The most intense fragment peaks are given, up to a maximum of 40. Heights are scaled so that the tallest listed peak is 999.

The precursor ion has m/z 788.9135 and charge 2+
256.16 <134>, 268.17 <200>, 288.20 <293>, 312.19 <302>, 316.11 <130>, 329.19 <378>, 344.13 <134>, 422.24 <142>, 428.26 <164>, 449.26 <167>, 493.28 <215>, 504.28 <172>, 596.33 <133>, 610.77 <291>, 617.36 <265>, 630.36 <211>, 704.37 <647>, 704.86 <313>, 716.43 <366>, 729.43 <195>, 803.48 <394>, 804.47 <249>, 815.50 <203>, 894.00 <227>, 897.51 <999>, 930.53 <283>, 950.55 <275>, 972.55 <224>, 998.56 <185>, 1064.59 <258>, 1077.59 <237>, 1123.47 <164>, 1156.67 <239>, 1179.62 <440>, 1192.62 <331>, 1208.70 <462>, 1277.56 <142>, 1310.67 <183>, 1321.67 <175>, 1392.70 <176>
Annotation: 288.20 -> y2, 504.28 -> y4, 617.36 -> y5, 716.43 -> y6, 815.50 -> y7, 930.53 -> y8, 1077.59 -> y9, 1192.62 -> y10, 1321.67 -> y11, 1392.70 -> y12, 256.16 -> b3, 316.11 -> internal-AED
Plausible peptides:
1) LAAEDFDVVLTDLR, probability 99%
Modifications: none
Chemical formula: C70H113N17O24
Theoretical neutral mass: 1575.8144 Da
Backbone bonds with an ion: 10 of 13
Observed mass: 1575.812 Da
Residues the ladder does not order: L1-A2, T11-D12, L13-R14
Probably mixed in: GPPAVAPLTPAIAPLTPAVGSTPLR (3+), giving 422.24 -> b5, 493.28 -> b6, 630.36 -> y6, 729.43 -> y7, 897.51 -> y9, 972.55 -> b11, 998.56 -> y10, 1156.67 -> b13, 1208.70 -> y12

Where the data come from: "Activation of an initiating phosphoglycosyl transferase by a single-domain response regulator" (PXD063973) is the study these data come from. Derived from Myxococcus xanthus DK 1622. Experimental condition: strain: DK1622 background; material: cells. Peptides were generated by digestion with trypsin. Fragmentation: HCD; instrument: Orbitrap Exploris 480.